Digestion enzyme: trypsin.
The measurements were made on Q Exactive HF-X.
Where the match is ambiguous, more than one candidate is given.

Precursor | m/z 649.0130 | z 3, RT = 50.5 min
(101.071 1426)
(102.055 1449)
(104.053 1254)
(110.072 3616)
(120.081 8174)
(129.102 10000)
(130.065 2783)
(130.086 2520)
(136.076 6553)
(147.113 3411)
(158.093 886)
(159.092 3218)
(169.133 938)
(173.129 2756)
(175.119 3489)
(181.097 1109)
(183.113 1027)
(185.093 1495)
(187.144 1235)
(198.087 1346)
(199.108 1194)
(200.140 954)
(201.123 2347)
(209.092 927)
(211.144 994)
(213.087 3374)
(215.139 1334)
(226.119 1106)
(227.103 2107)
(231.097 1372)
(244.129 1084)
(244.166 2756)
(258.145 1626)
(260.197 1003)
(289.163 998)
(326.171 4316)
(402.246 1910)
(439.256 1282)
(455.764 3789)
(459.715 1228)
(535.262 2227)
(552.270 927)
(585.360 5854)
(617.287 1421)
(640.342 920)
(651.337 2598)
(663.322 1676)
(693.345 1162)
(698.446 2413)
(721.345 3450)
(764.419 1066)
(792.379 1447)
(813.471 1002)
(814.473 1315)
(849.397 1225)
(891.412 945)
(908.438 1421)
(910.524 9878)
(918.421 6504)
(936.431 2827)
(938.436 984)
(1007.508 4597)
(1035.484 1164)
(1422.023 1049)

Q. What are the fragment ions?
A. 101.071 imm. Q, 102.055 imm. E, 129.102 y1-H2O, 130.086 y1-NH3, 136.076 imm. Y, 147.113 y1, 159.092 imm. W, 226.119 internal GSV-H2O, 244.129 internal GSV, 260.197 y2, 326.171 internal PDL, 439.256 internal LPEV, 455.764 y8++, 459.715 b8-H2O++, 535.262 b4, 552.270 internal PDLPE, 585.360 y5, 651.337 internal PDLPEV, 693.345 a5, 698.446 y6, 721.345 b5, 792.379 b6, 813.471 y7, 849.397 b7, 908.438 a8, 910.524 y8, 918.421 b8-H2O, 936.431 b8

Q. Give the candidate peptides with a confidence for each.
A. RYSQWAGSVPDLPEVIK
Certainty: firm

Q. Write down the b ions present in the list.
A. b4, b5, b6, b7 and b8.